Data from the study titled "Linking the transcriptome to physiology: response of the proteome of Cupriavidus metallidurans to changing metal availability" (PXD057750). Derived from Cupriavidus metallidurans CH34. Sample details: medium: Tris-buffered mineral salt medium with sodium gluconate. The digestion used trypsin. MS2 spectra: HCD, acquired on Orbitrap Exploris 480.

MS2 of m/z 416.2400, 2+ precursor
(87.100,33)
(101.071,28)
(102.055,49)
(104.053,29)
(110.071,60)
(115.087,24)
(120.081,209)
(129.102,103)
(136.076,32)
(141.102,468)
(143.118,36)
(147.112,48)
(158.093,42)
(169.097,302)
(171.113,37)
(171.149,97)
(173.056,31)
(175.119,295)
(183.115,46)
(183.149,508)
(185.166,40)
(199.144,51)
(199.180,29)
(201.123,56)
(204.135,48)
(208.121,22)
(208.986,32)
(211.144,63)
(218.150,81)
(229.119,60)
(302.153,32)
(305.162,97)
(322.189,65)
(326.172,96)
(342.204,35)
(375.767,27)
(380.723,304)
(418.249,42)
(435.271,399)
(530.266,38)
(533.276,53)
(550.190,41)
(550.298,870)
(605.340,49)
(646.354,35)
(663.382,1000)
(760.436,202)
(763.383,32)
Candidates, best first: {"APLDLFR": 0.99}
Error: +0.5 ppm | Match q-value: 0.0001 | Protein match: Transcriptional regulator, AsnC/Lrp-family (Rmet_3379, Q1LHX5) | Position in protein: 87-93 | Observed mass: 830.465 Da | Residues whose order the peaks leave open: none
Fragment ions:
m/z 175.12: y1
m/z 322.19: y2
m/z 435.27: y3
m/z 550.30: y4
m/z 663.38: y5
m/z 760.44: y6
m/z 380.72: y6 2+
m/z 169.10: b2
m/z 158.09: y1-NH3
m/z 305.16: y2-NH3
m/z 418.25: y3-NH3
m/z 533.28: y4-NH3
m/z 646.35: y5-NH3
m/z 141.10: a2
m/z 183.15: internal PL-CO
m/z 201.12: internal LD-CO
m/z 211.14: internal PL
m/z 229.12: internal LD
m/z 326.17: internal PLD
m/z 342.20: internal LDL
m/z 120.08: imm F